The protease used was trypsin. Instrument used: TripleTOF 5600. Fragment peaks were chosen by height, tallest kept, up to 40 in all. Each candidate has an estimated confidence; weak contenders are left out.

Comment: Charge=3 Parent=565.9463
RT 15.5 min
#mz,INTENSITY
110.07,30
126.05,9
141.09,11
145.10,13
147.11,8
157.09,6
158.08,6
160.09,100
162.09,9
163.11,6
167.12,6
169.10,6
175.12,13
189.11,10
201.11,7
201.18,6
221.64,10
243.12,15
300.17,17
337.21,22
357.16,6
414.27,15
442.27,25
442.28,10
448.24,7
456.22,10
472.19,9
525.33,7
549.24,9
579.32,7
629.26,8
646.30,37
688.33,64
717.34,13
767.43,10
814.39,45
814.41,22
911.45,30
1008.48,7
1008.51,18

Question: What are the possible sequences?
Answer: [+304.2054]-HMDPPPAPMQDR
Estimated confidence: 99%

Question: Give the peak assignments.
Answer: 110.07: immonium H, 169.10: internal PA, 175.12: y(1), 221.64: b(1)²⁺, 414.27: a(1), 442.27: b(1), 456.22: y(8)²⁺, 472.19: internal PMQD, 549.24: y(4), 629.26: y(5)-NH3, 646.30: y(5), 688.33: b(3), 717.34: y(6), 814.39: y(7), 911.45: y(8), 1008.51: y(9)

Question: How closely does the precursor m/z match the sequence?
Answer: That is an error of -0.3 ppm, since the calculated m/z is 565.9465.

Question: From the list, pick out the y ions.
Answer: y1, y4, y5, y6, y7, y8 and y9.